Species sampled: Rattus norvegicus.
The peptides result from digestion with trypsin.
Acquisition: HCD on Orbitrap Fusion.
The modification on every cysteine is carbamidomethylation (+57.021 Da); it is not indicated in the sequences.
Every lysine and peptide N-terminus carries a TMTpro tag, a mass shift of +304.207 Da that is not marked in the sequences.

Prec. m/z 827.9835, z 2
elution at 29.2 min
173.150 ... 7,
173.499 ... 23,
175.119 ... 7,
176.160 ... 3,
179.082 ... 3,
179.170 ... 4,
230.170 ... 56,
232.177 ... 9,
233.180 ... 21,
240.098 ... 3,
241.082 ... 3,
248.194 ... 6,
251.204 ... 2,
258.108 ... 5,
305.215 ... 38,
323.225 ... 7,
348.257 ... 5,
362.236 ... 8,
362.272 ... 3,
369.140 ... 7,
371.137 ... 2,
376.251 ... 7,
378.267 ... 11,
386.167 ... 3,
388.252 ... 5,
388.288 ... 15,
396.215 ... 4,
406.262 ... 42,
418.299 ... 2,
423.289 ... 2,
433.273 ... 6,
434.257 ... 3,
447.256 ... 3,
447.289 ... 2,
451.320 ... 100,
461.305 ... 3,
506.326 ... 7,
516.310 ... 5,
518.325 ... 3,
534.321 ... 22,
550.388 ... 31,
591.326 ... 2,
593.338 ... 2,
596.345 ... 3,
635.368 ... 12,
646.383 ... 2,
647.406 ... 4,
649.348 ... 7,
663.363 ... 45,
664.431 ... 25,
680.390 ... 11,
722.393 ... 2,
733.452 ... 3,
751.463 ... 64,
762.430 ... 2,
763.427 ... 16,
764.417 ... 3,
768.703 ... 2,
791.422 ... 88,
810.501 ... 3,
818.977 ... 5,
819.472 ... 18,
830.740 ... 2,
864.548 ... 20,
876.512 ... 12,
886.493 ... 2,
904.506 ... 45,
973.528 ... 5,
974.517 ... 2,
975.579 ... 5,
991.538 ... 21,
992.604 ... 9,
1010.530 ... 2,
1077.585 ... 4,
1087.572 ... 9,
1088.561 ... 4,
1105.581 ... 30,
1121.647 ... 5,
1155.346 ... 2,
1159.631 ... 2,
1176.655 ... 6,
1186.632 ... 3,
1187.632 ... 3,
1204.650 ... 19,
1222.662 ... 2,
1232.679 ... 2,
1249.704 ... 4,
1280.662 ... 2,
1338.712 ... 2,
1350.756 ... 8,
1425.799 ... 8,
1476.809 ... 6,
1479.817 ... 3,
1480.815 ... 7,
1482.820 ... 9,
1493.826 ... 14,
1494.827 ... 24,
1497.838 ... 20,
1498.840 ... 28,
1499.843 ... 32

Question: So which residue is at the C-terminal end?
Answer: Lysine, K.

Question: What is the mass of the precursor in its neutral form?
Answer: It comes to 1653.952 Da, via (m/z − 1.00728) × 2.

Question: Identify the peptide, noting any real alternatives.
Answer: TQEQISNVK
Confidence: firm

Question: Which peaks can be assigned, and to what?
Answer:
240.098	int QE-H2O
258.108	int QE
305.215	intact tag
378.267	a1+
386.167	int QEQ
406.262	b1+
451.320	y1+
506.326	a2+
516.310	b2-H2O+
534.321	b2+
550.388	y2+
635.368	a3+
647.406	y3-NH3+
663.363	b3+
664.431	y3+
733.452	y4-H2O+
751.463	y4+
763.427	a4+
791.422	b4+
818.977	precursor-H2O++
819.472	precursor-NH3++
864.548	y5+
876.512	a5+
886.493	b5-H2O+
904.506	b5+
973.528	b6-H2O+
974.517	b6-NH3+
975.579	y6-NH3+
991.538	b6+
992.604	y6+
1077.585	a7+
1087.572	b7-H2O+
1088.561	b7-NH3+
1105.581	b7+
1121.647	y7+
1176.655	a8+
1186.632	b8-H2O+
1187.632	b8-NH3+
1204.650	b8+
1232.679	y8-NH3+
1249.704	y8+